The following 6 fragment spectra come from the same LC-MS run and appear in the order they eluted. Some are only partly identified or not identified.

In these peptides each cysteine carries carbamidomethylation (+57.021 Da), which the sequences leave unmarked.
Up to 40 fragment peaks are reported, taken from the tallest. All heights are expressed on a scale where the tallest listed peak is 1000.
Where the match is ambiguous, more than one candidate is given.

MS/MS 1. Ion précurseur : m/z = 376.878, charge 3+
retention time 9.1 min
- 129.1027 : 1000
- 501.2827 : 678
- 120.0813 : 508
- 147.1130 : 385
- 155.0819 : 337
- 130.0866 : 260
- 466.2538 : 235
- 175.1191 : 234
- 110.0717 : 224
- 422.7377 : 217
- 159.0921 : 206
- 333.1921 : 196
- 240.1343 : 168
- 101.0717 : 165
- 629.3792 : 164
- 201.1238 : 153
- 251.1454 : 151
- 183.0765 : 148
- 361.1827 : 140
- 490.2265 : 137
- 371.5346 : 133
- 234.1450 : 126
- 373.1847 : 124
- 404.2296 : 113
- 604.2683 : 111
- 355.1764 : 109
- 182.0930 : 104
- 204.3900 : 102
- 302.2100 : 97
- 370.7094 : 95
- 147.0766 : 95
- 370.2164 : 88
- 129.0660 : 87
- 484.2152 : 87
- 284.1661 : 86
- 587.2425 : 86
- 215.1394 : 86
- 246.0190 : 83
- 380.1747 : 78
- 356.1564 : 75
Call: KMHIQSAVSK (confidence 60%)
Assignments: y1 +K (147.1130), y2 +S (234.1450), y1-H2O (129.1027), y1-NH3 (130.0866), b3-NH3 (380.1747), immonium Q (101.0717), immonium H (110.0717)

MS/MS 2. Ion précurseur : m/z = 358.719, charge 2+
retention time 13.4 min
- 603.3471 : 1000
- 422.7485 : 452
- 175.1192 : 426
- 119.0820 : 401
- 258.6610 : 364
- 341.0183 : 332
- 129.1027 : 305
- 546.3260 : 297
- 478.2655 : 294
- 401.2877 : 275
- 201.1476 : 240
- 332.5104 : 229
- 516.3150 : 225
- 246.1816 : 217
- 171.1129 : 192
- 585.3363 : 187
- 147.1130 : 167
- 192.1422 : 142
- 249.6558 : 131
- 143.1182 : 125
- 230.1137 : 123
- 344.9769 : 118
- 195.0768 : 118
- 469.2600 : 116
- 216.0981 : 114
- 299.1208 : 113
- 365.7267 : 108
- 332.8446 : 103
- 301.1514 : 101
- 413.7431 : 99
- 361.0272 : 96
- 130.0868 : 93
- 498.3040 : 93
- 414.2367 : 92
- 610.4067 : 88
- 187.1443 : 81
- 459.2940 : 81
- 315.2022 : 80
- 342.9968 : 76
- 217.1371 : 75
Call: LGSGGVVK (confidence 99%)
Calculated monoisotopic mass: 715.4228 Da
Protein: Deubiquitinating protein VCPIP1 (VCPIP1, Q96JH7)
Protein positions: 1006-1013
Order not shown by the fragments: G4-V6
Assignments: y1 +K (147.1130), y2 +V (246.1816), y5 +GGV (459.2940), y6 +S (546.3260), y7 +G (603.3471), b2 +LG (171.1129), y1-H2O (129.1027), y1-NH3 (130.0868), y7-H2O (585.3363), a2 (143.1182), internal SGGV (301.1514)

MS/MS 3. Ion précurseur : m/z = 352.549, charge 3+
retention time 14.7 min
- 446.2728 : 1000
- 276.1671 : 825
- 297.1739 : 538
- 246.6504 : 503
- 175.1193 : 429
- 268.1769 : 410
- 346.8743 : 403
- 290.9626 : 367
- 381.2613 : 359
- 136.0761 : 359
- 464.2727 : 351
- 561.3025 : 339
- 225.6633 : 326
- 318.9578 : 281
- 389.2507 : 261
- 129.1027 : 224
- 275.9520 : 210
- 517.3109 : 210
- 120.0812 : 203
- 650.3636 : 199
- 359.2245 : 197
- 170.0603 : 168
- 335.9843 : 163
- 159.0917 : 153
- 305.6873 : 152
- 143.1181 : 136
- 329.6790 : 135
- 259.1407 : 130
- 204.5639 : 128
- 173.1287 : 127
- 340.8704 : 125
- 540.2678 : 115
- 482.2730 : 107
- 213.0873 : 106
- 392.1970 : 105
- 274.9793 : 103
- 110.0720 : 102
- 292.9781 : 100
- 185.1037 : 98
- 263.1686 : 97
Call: KRLPDGLTR (confidence 99%)
Calculated monoisotopic mass: 1054.6247 Da
Protein: DNA replication licensing factor MCM5 (MCM5, P33992)
Protein positions: 363-371
Order not shown by the fragments: R2-L3
Assignments: y1 +R (175.1193), y2 +T (276.1671), y3 +L (389.2507), y4 +G (446.2728), y5 +D (561.3025), y6(2+) +P (329.6790), y8(2+) +RL (464.2727), b5(2+) (305.6873), y2-NH3 (259.1407), b2-NH3 (268.1769), b3-NH3 (381.2613), b5-NH3(2+) (297.1739), b6-NH3 (650.3636), precursor-NH3(3+) (346.8743), internal PD (213.0873), internal RLPD (482.2730)

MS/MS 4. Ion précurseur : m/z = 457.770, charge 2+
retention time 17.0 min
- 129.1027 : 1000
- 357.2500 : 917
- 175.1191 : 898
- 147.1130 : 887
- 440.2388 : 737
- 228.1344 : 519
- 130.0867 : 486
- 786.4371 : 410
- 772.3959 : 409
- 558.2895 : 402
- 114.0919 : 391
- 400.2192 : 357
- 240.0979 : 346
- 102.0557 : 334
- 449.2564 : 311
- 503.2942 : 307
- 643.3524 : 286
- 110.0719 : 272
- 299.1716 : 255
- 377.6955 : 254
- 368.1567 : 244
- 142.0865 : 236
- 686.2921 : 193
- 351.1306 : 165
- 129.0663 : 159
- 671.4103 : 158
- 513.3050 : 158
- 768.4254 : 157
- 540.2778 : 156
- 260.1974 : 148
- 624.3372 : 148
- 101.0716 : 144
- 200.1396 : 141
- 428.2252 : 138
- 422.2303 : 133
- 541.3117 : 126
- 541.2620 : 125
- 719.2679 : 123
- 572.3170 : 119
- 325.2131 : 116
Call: KDNTVPLK (confidence 99%)
Calculated monoisotopic mass: 913.5233 Da
Protein: Bifunctional ligase/repressor BirA (birA, P06709)
Protein positions: 2-9
Order not shown by the fragments: N3-V5
Assignments: y1 +K (147.1130), y2 +L (260.1974), y3 +P (357.2500), y6 +NTV (671.4103), y7 +D (786.4371), b5 (558.2895), b7 +PL (768.4254), y1-H2O (129.1027), y1-NH3 (130.0867), b5-H2O (540.2778), b5-NH3 (541.2620), precursor-NH3(2+) (449.2564)

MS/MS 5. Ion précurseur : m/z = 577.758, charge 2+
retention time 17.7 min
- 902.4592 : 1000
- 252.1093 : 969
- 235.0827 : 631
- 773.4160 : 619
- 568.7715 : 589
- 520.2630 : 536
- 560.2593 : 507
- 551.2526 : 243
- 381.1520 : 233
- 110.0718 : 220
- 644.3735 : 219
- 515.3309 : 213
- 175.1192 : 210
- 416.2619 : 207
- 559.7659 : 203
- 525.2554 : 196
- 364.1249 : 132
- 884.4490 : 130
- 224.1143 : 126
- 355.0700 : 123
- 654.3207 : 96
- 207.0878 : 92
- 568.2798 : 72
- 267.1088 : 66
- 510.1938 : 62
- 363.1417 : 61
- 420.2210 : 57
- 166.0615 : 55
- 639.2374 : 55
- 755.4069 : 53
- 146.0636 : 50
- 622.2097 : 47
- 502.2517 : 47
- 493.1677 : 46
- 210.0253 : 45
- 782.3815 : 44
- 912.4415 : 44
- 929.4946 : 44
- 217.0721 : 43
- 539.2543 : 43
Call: EDQQSFTGSR (confidence 90%)
Calculated monoisotopic mass: 1153.5000 Da
Protein: Linker for activation of T-cells family member 2 (LAT2, Q9GZY6)
Protein positions: 47-56
Order not shown by the fragments: E1-Q3, S5-F6, T7-S9
Assignments: y1 +R (175.1192), y4 +TGS (420.2210), y6 +SF (654.3207), y7 +Q (782.3815)

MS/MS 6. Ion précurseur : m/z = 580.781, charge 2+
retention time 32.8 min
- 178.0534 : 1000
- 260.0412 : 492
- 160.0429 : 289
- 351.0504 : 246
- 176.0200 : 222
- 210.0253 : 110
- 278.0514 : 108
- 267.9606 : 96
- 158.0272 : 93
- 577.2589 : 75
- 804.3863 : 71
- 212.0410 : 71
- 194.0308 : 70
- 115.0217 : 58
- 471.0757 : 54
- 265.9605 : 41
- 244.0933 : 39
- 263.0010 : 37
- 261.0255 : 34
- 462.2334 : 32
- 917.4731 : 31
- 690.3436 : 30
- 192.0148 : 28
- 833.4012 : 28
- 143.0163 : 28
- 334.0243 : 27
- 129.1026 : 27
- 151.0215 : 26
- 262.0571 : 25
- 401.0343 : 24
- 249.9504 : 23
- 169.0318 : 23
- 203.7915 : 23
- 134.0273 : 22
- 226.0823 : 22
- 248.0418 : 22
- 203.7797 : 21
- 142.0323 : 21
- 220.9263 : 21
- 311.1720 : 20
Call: ENINIDEASR (confidence 90%)
Calculated monoisotopic mass: 1159.5469 Da
Protein: Ras-related protein Rab-38 (RAB38, P57729)
Protein positions: 162-171
Order not shown by the fragments: E1-N2, E7-R10
Assignments: y4 (462.2334), y5 +D (577.2589), y6 +I (690.3436), y7 +N (804.3863), y8 +I (917.4731), b2 +EN (244.0933), b2-H2O (226.0823)

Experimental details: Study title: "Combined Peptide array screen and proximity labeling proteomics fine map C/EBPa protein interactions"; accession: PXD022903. Species of origin: Homo sapiens. Proteins were cut into peptides with trypsin. Fragmentation = HCD.